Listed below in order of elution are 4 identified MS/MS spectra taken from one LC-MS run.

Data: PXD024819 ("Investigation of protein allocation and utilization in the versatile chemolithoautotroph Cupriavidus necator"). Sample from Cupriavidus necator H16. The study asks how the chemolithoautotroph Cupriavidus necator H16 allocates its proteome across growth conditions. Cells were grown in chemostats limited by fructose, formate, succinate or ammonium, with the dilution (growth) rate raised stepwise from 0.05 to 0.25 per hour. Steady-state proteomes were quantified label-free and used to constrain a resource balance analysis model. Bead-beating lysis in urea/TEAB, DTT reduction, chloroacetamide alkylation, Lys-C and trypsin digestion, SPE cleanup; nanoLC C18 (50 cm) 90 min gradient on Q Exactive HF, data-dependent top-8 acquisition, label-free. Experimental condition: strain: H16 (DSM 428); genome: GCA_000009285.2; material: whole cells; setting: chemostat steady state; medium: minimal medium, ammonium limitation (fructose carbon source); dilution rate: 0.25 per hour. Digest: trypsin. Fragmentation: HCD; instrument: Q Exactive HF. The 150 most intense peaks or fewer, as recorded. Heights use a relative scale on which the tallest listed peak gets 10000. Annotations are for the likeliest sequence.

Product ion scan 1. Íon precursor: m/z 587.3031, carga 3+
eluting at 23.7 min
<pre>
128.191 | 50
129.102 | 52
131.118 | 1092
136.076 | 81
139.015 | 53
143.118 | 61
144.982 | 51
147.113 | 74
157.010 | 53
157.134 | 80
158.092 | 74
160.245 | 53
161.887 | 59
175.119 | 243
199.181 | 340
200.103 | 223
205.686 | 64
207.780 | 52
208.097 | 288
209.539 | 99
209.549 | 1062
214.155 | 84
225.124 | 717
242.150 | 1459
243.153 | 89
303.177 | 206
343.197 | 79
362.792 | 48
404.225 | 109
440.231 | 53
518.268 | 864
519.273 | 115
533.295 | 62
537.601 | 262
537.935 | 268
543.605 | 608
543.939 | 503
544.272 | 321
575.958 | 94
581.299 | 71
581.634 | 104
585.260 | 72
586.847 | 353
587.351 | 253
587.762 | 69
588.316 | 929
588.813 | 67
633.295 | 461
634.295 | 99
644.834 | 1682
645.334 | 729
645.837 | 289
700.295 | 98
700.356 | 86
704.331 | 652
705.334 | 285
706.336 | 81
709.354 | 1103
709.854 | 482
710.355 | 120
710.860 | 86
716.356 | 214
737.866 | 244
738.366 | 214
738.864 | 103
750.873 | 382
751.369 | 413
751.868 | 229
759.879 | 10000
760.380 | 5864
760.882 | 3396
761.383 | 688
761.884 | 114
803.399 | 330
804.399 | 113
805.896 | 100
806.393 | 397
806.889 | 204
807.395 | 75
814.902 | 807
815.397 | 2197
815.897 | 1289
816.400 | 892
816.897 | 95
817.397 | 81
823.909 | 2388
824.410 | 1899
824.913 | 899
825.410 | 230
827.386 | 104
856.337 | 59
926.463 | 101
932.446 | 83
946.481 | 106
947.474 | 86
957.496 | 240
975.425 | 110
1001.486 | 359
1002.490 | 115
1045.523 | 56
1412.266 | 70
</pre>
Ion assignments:
175.119	y1 +R
303.177	y3 +GA
404.225	y4 +T
518.268	y5 +N
633.295	y6 +D
704.331	y7 +A
803.399	y8 +V
932.446	y9 +E
1045.523	y10 +L
644.834	y12++ +SR
709.354	y13++ +E
759.879	y14++ +T
823.909	y15++ +Q
242.150	b2 +IQ
343.197	b3 +T
957.496	b8
158.092	y1-NH3
700.356	y13-H2O++
750.873	y14-H2O++
751.369	y14-NH3++
814.902	y15-H2O++
815.397	y15-NH3++
225.124	b2-NH3
214.155	a2
581.299	precursor-H2O+++
243.153	b2 iso1
519.273	y5 iso1
581.634	precursor-H2O+++ iso1
634.295	y6 iso1
645.334	y12++ iso1
645.837	y12++ iso2
705.334	y7 iso1
706.336	y7 iso2
709.854	y13++ iso1
710.355	y13++ iso2
710.860	y13++ iso3
751.868	y14-NH3++ iso1
760.380	y14++ iso1
760.882	y14++ iso2
761.383	y14++ iso3
804.399	y8 iso1
815.897	y15-NH3++ iso1
816.400	y15-NH3++ iso2
816.897	y15-NH3++ iso3
824.410	y15++ iso1
824.913	y15++ iso2
825.410	y15++ iso3
Putative IDs:
1. IQTESRLEVADNTGAR (99%)
Modifications: none
Matched intensity: 80%
Species: Cupriavidus necator
Residues whose order the peaks leave open: S5-R6, G14-A15

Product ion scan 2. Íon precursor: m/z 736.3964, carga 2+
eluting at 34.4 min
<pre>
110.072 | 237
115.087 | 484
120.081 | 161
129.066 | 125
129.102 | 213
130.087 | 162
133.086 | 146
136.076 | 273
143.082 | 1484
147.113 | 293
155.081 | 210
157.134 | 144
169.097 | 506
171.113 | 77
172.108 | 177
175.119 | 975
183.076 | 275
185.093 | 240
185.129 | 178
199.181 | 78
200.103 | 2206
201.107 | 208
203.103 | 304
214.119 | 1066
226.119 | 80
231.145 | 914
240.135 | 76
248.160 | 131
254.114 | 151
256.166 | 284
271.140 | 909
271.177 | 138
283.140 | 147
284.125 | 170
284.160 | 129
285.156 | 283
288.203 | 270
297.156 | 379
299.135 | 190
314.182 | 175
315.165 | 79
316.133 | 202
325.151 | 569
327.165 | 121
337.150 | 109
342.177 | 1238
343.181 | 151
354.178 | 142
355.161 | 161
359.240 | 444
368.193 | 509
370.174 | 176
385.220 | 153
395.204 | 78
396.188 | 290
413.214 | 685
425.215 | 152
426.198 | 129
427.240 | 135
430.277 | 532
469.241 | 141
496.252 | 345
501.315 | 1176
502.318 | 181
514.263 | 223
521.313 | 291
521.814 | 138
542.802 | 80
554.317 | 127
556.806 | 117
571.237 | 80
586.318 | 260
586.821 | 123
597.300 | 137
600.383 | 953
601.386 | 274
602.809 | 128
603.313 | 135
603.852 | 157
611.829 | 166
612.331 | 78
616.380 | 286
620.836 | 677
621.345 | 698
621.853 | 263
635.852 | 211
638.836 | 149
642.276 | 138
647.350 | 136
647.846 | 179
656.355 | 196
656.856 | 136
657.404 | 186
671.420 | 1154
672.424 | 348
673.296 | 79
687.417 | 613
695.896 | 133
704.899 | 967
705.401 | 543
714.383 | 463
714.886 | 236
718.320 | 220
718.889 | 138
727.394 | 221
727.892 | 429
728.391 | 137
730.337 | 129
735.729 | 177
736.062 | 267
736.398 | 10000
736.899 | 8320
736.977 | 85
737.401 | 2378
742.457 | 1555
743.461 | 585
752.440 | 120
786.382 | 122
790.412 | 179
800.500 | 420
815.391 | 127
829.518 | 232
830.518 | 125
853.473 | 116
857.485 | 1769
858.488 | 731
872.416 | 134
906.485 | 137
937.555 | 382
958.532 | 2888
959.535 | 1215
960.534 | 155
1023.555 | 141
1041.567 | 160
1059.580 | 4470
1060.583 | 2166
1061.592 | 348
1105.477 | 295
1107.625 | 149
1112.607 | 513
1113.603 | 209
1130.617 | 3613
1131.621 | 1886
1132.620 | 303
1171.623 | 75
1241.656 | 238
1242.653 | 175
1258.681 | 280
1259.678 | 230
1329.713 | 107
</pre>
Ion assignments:
175.119	y1 +R
288.203	y2 +I
359.240	y3 +A
430.277	y4 +A
501.315	y5 +A
600.383	y6 +V
671.420	y7 +A
742.457	y8 +A
857.485	y9 +D
958.532	y10 +T
1059.580	y11 +T
1130.617	y12 +A
1258.681	y13 +Q
1329.713	y14 +A
143.082	b2 +AA
214.119	b3 +A
342.177	b4 +Q
413.214	b5 +A
514.263	b6 +T
730.337	b8 +TD
872.416	b10 +AA
271.177	y2-NH3
1041.567	y11-H2O
1112.607	y12-H2O
556.806	y12-H2O++
1241.656	y13-NH3
620.836	y13-H2O++
656.355	y14-H2O++
325.151	b4-NH3
395.204	b5-H2O
396.188	b5-NH3
496.252	b6-H2O
597.300	b7-H2O
115.087	a2
314.182	a4
385.220	a5
727.394	precursor-H2O++
736.398	precursor++
157.134	int(AI-CO)
171.113	int(AV)
172.108	int(AQ-CO)
185.093	int(TT-H2O)
185.129	int(AI)
200.103	int(AQ)
203.103	int(TT)
256.166	int(AAI)
271.140	int(AAQ)
201.107	int(AQ) iso1
343.181	b4 iso1
502.318	y5 iso1
601.386	y6 iso1
656.856	y14-H2O++ iso1
672.424	y7 iso1
736.899	precursor++ iso1
737.401	precursor++ iso2
743.461	y8 iso1
858.488	y9 iso1
959.535	y10 iso1
960.534	y10 iso2
1060.583	y11 iso1
1061.592	y11 iso2
1113.603	y12-H2O iso1
1131.621	y12 iso1
1132.620	y12 iso2
1242.653	y13-NH3 iso1
1259.678	y13 iso1
Putative IDs:
1. AAAQATTDAAVAAAIR (99%)
Modifications: none
Matched intensity: 78%
Species: Cupriavidus necator
Residues whose order the peaks leave open: none

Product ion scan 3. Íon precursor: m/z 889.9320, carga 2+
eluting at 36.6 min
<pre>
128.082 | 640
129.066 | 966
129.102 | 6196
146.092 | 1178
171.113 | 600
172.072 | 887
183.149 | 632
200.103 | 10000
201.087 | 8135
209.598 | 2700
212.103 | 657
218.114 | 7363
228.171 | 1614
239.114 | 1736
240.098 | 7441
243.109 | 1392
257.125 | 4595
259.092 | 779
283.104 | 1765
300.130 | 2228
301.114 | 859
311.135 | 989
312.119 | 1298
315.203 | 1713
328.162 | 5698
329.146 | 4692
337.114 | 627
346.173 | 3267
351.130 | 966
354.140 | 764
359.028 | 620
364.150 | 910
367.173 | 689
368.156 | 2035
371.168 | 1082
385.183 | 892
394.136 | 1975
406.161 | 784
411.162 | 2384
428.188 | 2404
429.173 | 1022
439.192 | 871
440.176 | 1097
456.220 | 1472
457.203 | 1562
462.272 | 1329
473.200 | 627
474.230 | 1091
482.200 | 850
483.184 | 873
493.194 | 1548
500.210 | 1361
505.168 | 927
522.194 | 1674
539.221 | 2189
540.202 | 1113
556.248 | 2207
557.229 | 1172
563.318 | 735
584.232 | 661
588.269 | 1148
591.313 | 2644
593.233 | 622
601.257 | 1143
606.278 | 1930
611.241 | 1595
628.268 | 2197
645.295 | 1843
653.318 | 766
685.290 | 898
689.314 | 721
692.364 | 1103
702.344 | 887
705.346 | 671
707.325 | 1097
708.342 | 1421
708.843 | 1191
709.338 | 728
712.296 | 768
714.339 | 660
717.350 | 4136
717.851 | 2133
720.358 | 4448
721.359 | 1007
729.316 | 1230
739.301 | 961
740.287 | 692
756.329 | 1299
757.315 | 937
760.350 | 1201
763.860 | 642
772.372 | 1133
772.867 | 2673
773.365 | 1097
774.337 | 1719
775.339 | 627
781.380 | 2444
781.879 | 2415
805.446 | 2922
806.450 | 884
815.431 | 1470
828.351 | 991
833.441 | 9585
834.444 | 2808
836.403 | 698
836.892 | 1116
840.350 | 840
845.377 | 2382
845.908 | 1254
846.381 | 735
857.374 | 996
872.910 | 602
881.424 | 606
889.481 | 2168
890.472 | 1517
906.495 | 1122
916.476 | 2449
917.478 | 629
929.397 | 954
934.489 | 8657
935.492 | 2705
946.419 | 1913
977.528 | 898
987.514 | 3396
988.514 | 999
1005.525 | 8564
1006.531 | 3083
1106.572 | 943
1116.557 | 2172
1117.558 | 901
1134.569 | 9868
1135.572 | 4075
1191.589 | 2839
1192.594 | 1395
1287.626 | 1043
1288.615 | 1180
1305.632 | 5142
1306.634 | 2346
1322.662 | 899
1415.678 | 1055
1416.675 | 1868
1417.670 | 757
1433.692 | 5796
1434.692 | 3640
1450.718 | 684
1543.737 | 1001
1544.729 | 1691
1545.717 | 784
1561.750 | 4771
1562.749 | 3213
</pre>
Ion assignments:
218.114	y2 +QA
346.173	y3 +Q
474.230	y4 +Q
588.269	y5 +N
645.295	y6 +G
774.337	y7 +E
845.377	y8 +A
946.419	y9 +T
228.171	b2 +KV
315.203	b3 +S
462.272	b4 +F
591.313	b5 +E
720.358	b6 +E
833.441	b7 +L
934.489	b8 +T
1005.525	b9 +A
1134.569	b10 +E
1191.589	b11 +G
1305.632	b12 +N
653.318	b12++
1433.692	b13 +Q
717.350	b13++
1561.750	b14 +Q
781.380	b14++
200.103	y2-H2O
201.087	y2-NH3
328.162	y3-H2O
329.146	y3-NH3
456.220	y4-H2O
457.203	y4-NH3
628.268	y6-NH3
756.329	y7-H2O
757.315	y7-NH3
828.351	y8-NH3
929.397	y9-NH3
702.344	b6-H2O
815.431	b7-H2O
916.476	b8-H2O
987.514	b9-H2O
1116.557	b10-H2O
1287.626	b12-H2O
1288.615	b12-NH3
1415.678	b13-H2O
1416.675	b13-NH3
708.342	b13-H2O++
1543.737	b14-H2O
1544.729	b14-NH3
772.372	b14-H2O++
772.867	b14-NH3++
836.403	b15-H2O++
836.892	b15-NH3++
563.318	a5
692.364	a6
805.446	a7
906.495	a8
977.528	a9
1106.572	a10
881.424	precursor-NH3++
172.072	int(GN)
243.109	int(NQ)
257.125	int(QQ)
259.092	int(EE)
283.104	int(EGN-H2O)
300.130	int(GNQ)
301.114	int(EGN)
364.150	int(SFE)
371.168	int(NQQ)
385.183	int(QQQ)
406.161	int(FEE)
428.188	int(GNQQ)
429.173	int(EGNQ)
493.194	int(SFEE)
708.843	b13-H2O++ iso1
717.851	b13++ iso1
721.359	b6 iso1
773.365	b14-NH3++ iso1
775.339	y7 iso1
781.879	b14++ iso1
806.450	a7 iso1
834.444	b7 iso1
846.381	y8 iso1
917.478	b8-H2O iso1
935.492	b8 iso1
988.514	b9-H2O iso1
1006.531	b9 iso1
1117.558	b10-H2O iso1
1135.572	b10 iso1
1192.594	b11 iso1
1306.634	b12 iso1
1417.670	b13-NH3 iso1
1434.692	b13 iso1
1562.749	b14 iso1
Putative IDs:
1. KVSFEELTAEGNQQQA (99%)
Modifications: none
Matched intensity: 75%
Species: Cupriavidus necator
Residues whose order the peaks leave open: K1-V2, Q15-A16

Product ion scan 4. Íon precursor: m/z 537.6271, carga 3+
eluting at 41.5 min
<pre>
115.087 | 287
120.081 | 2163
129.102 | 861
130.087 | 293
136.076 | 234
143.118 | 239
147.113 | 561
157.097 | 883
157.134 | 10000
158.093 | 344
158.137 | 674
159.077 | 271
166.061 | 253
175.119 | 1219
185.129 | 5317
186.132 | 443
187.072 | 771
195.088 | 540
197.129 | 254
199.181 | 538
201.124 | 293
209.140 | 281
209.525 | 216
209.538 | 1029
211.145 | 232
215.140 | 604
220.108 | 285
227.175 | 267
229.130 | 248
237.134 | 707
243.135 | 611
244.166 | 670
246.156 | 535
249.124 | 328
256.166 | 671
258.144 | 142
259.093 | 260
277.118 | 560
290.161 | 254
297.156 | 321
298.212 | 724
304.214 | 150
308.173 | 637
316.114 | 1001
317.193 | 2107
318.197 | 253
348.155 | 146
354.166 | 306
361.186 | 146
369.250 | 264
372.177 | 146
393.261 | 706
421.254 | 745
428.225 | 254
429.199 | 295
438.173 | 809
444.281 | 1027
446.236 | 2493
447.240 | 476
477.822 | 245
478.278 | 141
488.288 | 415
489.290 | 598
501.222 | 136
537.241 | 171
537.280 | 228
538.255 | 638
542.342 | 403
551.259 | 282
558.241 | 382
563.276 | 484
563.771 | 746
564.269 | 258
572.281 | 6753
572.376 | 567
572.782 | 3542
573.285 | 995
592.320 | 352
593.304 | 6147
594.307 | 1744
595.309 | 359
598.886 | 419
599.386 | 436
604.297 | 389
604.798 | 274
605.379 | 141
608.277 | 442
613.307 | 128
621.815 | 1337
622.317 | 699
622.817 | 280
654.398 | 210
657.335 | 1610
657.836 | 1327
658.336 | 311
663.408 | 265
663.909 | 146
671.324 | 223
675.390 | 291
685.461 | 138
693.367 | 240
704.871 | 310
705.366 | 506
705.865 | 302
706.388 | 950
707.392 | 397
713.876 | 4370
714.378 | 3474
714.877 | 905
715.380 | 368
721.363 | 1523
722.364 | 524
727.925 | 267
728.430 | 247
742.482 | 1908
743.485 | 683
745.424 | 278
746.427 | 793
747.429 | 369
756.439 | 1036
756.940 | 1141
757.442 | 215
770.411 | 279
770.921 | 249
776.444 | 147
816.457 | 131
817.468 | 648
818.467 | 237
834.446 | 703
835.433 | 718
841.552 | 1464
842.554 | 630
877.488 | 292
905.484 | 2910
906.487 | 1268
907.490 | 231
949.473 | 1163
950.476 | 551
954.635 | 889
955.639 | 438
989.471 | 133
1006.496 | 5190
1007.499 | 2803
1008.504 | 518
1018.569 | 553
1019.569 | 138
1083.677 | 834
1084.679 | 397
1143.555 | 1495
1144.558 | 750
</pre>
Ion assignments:
175.119	y1 +R
246.156	y2 +A
317.193	y3 +A
446.236	y4 +E
593.304	y5 +F
297.156	y5++
706.388	y6 +I
835.433	y7 +E
949.473	y8 +N
1006.496	y9 +G
1143.555	y10 +H
572.281	y10++
621.815	y11++ +V
657.335	y12++ +A
713.876	y13++ +L
770.411	y14++ +L
185.129	b2 +AL
298.212	b3 +L
369.250	b4 +A
605.379	b6 +VH
776.444	b8 +GN
905.484	b9 +E
1018.569	b10 +I
158.093	y1-NH3
229.130	y2-NH3
428.225	y4-H2O
989.471	y9-NH3
563.276	y10-H2O++
563.771	y10-NH3++
613.307	y11-NH3++
704.871	y13-H2O++
705.366	y13-NH3++
157.134	a2
877.488	a9
195.088	int(HG)
199.181	int(LL-CO)
209.140	int(VH-CO)
215.140	int(EI-CO)
227.175	int(LL)
237.134	int(VH)
243.135	int(EI)
249.124	int(FE-CO)
277.118	int(FE)
308.173	int(AVH)
348.155	int(FEA)
421.254	int(LAVH)
438.173	int(HGNE)
120.081	immonium F
158.137	a2 iso1
186.132	b2 iso1
318.197	y3 iso1
447.240	y4 iso1
564.269	y10-NH3++ iso1
572.782	y10++ iso1
573.285	y10++ iso2
594.307	y5 iso1
595.309	y5 iso2
622.317	y11++ iso1
622.817	y11++ iso2
657.836	y12++ iso1
658.336	y12++ iso2
705.865	y13-NH3++ iso1
707.392	y6 iso1
714.378	y13++ iso1
714.877	y13++ iso2
715.380	y13++ iso3
906.487	b9 iso1
907.490	b9 iso2
950.476	y8 iso1
1007.499	y9 iso1
1008.504	y9 iso2
1019.569	b10 iso1
1144.558	y10 iso1
Putative IDs:
1. ALLAVHGNEIFEAAR (99%)
Modifications: none
Matched intensity: 72%
Species: Cupriavidus necator
Residues whose order the peaks leave open: none
Probably mixed in: VGEEIEIVGIKPTVK, charge 3, m/z 537.65; its peaks: y1 147.113, b2 157.097, y4 444.281, y5 572.376, y6 685.461, y7 742.482, y8 841.552, y9 954.635, y10 1083.677